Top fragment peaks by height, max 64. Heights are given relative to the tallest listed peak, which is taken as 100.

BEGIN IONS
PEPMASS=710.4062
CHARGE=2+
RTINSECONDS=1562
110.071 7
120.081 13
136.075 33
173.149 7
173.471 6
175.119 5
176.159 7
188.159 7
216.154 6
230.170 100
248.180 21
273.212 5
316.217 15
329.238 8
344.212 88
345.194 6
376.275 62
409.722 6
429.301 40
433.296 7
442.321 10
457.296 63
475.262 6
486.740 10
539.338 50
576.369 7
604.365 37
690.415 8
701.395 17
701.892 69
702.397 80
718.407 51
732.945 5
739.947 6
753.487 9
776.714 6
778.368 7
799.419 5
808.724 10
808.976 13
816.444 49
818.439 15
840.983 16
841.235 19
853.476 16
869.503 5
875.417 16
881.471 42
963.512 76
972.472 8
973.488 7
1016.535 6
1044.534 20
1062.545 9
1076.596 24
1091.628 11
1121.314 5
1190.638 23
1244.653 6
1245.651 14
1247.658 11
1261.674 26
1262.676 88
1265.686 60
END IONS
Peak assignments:
imm F	120.081
imm Y	136.075
tag ion	230.170
a1+	316.217
b1+	344.212
y1+	376.275
a2+	429.301
b2+	457.296
y2+	539.338
a3+	576.369
b3+	604.365
a4+	690.415
precursor-H2O++	701.395
precursor-NH3++	701.892
y3+	702.397
b4+	718.407
y4-NH3+	799.419
y4+	816.444
a5+	853.476
b5+	881.471
y5+	963.512
a6+	1016.535
b6+	1044.534
y6+	1076.596
Peptide candidates: {"[+229.1629]-NIFNYYK[+229.1629]": "99%"}
PTMs: a TMT 6/10/11-plex tag on the N-terminus and a TMT 6/10/11-plex tag on K7 | Molecular formula: C63[13C]8H104N12[15N]2O16 | Precursor mass error: +1.0 ppm | Share of listed intensity explained: 65% | Bonds covered: 6 of 6 | Protein match: Transaldolase (CTHT_0013420, G0S1F6) | Protein positions: 205-211 | Taxon: Chaetomium thermophilum

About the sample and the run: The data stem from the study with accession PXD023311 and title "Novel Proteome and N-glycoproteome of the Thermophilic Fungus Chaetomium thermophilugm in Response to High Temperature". The sample derives from Thermochaetoides thermophila. The sample: strain: CGMCC 3.17990; material: mycelium; medium: CCM medium; time: 3 days growth; temperature: 30, 50 and 55 °C mixed in one TMT set; fraction: 12. Protease: trypsin. Fragmentation by HCD; spectra measured on Q Exactive Plus.